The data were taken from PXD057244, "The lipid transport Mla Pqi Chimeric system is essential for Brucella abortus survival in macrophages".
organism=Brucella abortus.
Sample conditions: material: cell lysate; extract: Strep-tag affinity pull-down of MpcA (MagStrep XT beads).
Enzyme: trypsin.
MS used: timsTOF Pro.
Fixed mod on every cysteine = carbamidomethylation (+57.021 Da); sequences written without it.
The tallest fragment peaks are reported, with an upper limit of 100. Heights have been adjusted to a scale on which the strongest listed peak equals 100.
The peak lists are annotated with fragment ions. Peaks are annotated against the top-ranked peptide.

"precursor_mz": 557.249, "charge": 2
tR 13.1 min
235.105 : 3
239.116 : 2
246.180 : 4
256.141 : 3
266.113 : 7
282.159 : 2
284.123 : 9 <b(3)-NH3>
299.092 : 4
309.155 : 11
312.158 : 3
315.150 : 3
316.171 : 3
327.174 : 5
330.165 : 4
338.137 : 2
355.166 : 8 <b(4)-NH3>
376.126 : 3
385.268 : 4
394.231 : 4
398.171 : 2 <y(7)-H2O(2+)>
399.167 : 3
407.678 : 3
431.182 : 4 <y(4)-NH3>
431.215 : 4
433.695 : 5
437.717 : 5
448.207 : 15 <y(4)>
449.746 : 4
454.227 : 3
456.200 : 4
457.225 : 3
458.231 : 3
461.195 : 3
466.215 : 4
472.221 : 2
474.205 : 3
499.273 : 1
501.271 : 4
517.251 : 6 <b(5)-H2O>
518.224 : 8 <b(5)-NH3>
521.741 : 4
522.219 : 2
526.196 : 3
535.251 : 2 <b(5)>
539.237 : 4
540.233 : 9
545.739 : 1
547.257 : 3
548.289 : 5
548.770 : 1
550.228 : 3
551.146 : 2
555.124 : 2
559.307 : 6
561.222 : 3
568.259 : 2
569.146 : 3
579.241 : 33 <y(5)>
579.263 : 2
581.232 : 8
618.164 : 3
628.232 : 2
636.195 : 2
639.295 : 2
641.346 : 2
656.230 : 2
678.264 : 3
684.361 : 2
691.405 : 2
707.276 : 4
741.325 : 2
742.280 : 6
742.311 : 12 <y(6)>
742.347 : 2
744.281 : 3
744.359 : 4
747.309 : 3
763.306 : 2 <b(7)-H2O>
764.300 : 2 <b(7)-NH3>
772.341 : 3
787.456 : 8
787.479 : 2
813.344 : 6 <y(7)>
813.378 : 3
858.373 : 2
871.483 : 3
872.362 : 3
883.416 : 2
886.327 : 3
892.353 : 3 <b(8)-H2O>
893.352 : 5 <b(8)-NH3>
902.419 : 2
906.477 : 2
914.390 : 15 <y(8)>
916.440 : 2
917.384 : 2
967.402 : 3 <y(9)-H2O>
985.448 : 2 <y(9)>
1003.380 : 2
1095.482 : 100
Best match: QATAYMDEGK
P(correct): 99%
Lower-ranked matches: none close
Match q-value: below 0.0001; Residues the ladder does not order: D7-K10